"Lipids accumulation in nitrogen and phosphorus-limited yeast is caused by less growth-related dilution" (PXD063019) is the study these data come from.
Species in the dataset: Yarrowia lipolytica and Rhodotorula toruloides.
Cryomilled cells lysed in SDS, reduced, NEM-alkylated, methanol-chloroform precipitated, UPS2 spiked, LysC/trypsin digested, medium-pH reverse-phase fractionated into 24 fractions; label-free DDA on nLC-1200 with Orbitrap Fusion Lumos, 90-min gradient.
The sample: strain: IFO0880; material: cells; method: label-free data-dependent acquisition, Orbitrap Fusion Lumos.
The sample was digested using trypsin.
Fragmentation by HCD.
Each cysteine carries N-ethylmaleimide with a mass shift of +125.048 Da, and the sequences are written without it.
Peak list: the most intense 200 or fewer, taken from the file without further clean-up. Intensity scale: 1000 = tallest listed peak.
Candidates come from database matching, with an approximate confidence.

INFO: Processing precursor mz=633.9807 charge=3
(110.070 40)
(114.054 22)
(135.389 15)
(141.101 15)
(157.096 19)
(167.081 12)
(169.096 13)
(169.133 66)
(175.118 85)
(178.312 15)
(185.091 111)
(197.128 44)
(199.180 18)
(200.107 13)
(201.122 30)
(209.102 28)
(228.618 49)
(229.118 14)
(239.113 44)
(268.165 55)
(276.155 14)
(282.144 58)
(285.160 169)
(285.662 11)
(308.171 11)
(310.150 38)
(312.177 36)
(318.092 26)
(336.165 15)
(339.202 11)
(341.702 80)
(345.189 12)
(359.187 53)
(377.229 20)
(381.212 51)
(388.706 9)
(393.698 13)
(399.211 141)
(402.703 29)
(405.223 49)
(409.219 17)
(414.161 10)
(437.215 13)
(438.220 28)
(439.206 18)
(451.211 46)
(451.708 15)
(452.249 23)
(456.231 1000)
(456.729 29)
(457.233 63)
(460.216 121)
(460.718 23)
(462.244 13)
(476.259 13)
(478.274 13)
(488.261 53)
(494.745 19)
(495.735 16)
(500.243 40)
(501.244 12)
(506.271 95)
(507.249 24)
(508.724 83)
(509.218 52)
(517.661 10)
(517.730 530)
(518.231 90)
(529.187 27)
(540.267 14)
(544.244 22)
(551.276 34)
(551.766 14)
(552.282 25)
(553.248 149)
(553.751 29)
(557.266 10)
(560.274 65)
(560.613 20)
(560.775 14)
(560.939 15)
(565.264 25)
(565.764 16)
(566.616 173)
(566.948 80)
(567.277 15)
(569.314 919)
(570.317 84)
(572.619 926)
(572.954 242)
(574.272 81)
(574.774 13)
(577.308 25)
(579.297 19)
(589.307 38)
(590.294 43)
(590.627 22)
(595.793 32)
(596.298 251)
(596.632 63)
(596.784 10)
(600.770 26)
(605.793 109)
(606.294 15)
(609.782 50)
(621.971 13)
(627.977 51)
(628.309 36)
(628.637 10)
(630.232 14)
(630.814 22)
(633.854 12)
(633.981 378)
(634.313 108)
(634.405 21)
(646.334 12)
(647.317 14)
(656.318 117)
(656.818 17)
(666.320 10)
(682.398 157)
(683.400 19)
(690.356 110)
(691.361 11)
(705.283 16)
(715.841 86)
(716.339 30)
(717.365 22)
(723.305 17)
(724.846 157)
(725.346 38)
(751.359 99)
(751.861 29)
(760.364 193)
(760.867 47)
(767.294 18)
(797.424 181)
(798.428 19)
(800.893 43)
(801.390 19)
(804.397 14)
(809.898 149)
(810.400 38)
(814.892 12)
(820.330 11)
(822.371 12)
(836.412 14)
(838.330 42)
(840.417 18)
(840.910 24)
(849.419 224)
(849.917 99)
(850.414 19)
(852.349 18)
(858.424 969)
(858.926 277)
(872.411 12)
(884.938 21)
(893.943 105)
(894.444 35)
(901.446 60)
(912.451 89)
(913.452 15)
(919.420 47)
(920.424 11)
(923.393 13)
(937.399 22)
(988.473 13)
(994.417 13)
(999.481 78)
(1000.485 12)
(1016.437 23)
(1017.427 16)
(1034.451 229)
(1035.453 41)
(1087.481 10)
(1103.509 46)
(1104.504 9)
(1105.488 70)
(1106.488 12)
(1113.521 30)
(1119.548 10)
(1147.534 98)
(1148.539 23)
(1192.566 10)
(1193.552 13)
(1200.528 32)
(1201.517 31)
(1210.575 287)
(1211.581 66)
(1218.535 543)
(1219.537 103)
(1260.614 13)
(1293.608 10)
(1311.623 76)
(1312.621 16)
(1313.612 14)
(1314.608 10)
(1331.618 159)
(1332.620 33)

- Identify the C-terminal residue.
  Arginine, written R.

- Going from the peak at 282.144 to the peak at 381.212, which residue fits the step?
  The difference is 99.068, which corresponds to valine (V), residue mass 99.068.

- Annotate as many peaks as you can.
  175.118 (y(1)); 312.177 (y(2)); 399.211 (y(3)); 200.107 (y(3)++); 456.231 (y(4)); 228.618 (y(4)++); 569.314 (y(5)); 285.160 (y(5)++); 682.398 (y(6)); 341.702 (y(6)++); 797.424 (y(7)); 912.451 (y(8)); 999.481 (y(9)); 500.243 (y(9)++); 1113.521 (y(10)); 557.266 (y(10)++); 1210.575 (y(11)); 605.793 (y(11)++); 1311.623 (y(12)); 656.318 (y(12)++); 724.846 (y(13)++); 760.364 (y(14)++); 809.898 (y(15)++); 540.267 (y(15)+++); 858.424 (y(16)++); 572.619 (y(16)+++); 893.943 (y(17)++); 596.298 (y(17)+++); 114.054 (b(1)); 185.091 (b(2)); 282.144 (b(3)); 381.212 (b(4)); 452.249 (b(5)); 589.307 (b(6)); 690.356 (b(7)); 901.446 (b(9)); 988.473 (b(10)); 494.745 (b(10)++); 1103.509 (b(11)); 1218.535 (b(12)); 1331.618 (b(13)); 751.359 (b(15)++); 438.220 (y(4)-H2O); 439.206 (y(4)-NH3); 276.155 (y(5)-H2O++); 1192.566 (y(11)-H2O); 1193.552 (y(11)-NH3); 596.784 (y(11)-H2O++); 1293.608 (y(12)-H2O); 647.317 (y(12)-H2O++); 715.841 (y(13)-H2O++); 800.893 (y(15)-H2O++); 849.419 (y(16)-H2O++); 884.938 (y(17)-H2O++); 167.081 (b(2)-H2O); 1200.528 (b(12)-H2O); 600.770 (b(12)-H2O++); 157.096 (a(2)); 627.977 (precursor-H2O+++); 633.981 (precursor+++); 141.101 (AP-CO internal); 169.096 (AP internal); 169.133 (PV-CO internal); 197.128 (PV internal); 201.122 (DI-CO internal); 209.102 (AH internal); 229.118 (DI internal); 239.113 (HT internal); 268.165 (APV internal); 308.171 (VAH internal); 310.150 (AHT internal); 318.092 (SDD internal); 336.165 (HTP internal); 339.202 (APVA internal); 405.223 (PVAH internal); 409.219 (VAHT internal); 414.161 (PNSD internal); 506.271 (PVAHT internal); 529.187 (PNSDD internal); 110.070 (imm(H)); 285.662 (y(5)++ 13C); 457.233 (y(4) 13C); 570.317 (y(5) 13C); 572.954 (y(16)+++ 13C); 596.632 (y(17)+++ 13C); 606.294 (y(11)++ 13C); 628.309 (precursor-H2O+++ 13C); 634.313 (precursor+++ 13C); 656.818 (y(12)++ 13C); 683.400 (y(6) 13C); 691.361 (b(7) 13C); 716.339 (y(13)-H2O++ 13C); 725.346 (y(13)++ 13C); 751.861 (b(15)++ 13C); 760.867 (y(14)++ 13C); 798.428 (y(7) 13C); 801.390 (y(15)-H2O++ 13C); 810.400 (y(15)++ 13C); 849.917 (y(16)-H2O++ 13C); 850.414 (y(16)-H2O++ 13C2); 858.926 (y(16)++ 13C); 894.444 (y(17)++ 13C); 913.452 (y(8) 13C); 1000.485 (y(9) 13C); 1104.504 (b(11) 13C); 1211.581 (y(11) 13C); 1219.537 (b(12) 13C); 1312.621 (y(12) 13C); 1332.620 (b(13) 13C)

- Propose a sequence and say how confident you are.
  [Acetyl]-AAPVAHTPNSDDILGSHR - 0.99